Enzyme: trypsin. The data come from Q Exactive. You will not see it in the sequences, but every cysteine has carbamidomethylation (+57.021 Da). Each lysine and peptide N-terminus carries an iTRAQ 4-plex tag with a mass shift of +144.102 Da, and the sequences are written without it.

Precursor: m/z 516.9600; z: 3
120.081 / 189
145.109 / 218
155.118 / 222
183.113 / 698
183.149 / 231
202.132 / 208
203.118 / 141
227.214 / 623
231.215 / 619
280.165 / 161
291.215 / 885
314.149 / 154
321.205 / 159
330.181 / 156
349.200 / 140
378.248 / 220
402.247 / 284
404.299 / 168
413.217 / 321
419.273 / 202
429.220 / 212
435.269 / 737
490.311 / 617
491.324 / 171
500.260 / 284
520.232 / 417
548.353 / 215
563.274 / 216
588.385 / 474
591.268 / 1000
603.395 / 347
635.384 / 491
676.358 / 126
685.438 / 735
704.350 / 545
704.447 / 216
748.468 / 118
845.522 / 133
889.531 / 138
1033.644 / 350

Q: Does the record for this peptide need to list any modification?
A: No, there is none to report.

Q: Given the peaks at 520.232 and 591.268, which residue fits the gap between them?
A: The separation is 71.036, consistent with alanine (A) at residue mass 71.037.

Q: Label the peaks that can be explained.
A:
m/z 145.109: intact tag
m/z 291.215: y_1
m/z 378.248: y_2
m/z 435.269: y_3
m/z 520.232: b_3
m/z 548.353: y_4
m/z 563.274: a_4
m/z 591.268: b_4
m/z 635.384: y_5
m/z 676.358: a_5
m/z 704.350: b_5
m/z 748.468: y_6
m/z 845.522: y_7

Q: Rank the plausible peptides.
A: QSCAIPLSLGSK
Estimated confidence: almost certain, 99%

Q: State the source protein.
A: Anthranilate synthase component 1 (trpE, Q9WW00), residues 200 to 211 (other genes whose proteins hold it: 1).

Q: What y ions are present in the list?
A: y1, y2, y3, y4, y5, y6 and y7.